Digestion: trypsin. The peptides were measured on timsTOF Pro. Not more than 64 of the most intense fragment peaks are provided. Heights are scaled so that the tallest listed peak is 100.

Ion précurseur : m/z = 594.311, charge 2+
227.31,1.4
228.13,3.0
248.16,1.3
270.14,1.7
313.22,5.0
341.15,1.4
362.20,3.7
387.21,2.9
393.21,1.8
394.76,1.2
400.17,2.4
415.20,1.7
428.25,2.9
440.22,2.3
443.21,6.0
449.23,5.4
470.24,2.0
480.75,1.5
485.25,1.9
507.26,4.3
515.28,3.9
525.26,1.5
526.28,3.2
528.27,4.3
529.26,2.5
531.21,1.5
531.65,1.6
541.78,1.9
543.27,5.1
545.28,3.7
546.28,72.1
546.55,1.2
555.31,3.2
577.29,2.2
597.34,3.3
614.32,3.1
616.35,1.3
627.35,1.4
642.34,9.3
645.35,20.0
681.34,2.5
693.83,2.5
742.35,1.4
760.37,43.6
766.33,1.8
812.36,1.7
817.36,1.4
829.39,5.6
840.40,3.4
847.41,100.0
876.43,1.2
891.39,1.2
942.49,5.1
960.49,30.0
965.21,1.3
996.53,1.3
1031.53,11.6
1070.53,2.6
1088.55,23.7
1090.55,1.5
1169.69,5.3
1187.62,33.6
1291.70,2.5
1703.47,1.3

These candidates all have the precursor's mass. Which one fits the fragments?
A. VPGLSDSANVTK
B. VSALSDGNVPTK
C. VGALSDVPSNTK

Option C. The b and y ion matches total 2 for A, 2 for B and 15 for C.

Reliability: 99%
Peak annotations:
ion	m/z
b(3)	228.13
y(2)	248.16
y(3)	362.20
y(8)-H2O++	415.20
b(5)	428.25
y(4)	449.23
y(9)++	480.75
y(10)-H2O++	507.26
a(6)	515.28
b(6)-H2O	525.26
y(5)-H2O	528.27
y(5)-NH3	529.26
b(6)	543.27
y(5)	546.28
b(7)	642.34
y(6)	645.35
y(7)	760.37
y(8)-H2O	829.39
y(8)	847.41
y(9)-H2O	942.49
y(9)	960.49
y(10)	1031.53
y(11)-H2O	1070.53
y(11)	1088.55
precursor	1187.62